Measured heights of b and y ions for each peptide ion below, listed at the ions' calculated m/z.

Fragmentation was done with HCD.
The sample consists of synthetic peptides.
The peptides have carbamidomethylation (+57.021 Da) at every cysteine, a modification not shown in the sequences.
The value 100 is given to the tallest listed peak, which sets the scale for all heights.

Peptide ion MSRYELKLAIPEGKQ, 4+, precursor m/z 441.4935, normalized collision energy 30
147.076	16	y1
219.080	1	b2
275.171	7	y2
279.648	100	y5++
332.193	30	y3
334.147	1	b5++
364.867	1	b9+++
375.181	3	b3
390.689	1	b6++
428.250	1	y8++
454.737	7	b7++
461.235	22	y4
511.279	18	b8++
538.244	1	b4
544.642	1	y14+++
546.797	52	b9++
558.288	58	y5
603.339	10	b10++
667.287	10	b5
671.372	1	y6
780.371	16	b6
908.466	9	b7
1021.550	2	b8
1092.587	2	b9

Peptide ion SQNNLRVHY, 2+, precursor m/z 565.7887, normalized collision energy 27
182.081	22	y1
216.098	22	b2
319.140	20	y2
330.141	3	b3
418.208	6	y3
458.243	9	y7++
475.252	67	b8++
522.273	7	y8++
557.268	100	b5
574.310	11	y4
687.394	7	y5
713.369	11	b6
801.437	9	y6
812.437	24	b7
915.480	41	y7
949.496	6	b8

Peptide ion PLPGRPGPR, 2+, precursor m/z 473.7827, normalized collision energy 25
175.119	8	y1
211.144	26	b2
368.714	100	y7++
425.256	11	y8++
426.246	19	y4
521.319	14	b5
639.369	2	y6
736.421	38	y7
772.446	3	b8

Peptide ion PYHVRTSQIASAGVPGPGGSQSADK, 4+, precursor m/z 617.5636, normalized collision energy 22
147.113	1	y1
261.123	1	b2
423.701	17	y9++
452.212	1	y10++
456.905	2	b13+++
485.249	1	b8++
489.928	1	b14+++
500.738	100	y11++
522.279	3	b15+++
541.286	1	b16+++
541.791	1	b9++
548.267	1	y5
550.273	1	y12++
577.309	3	b10++
614.302	1	y14++
620.825	3	b11++
635.299	1	y6
656.344	3	b12++
684.855	53	b13++
692.321	2	y7
693.336	1	y16++
712.359	1	b22+++
734.389	46	b14++
749.342	2	y8
774.380	1	b24+++
811.426	6	b16++
846.395	5	y9
903.417	4	y10
1000.469	5	y11
1368.702	1	b13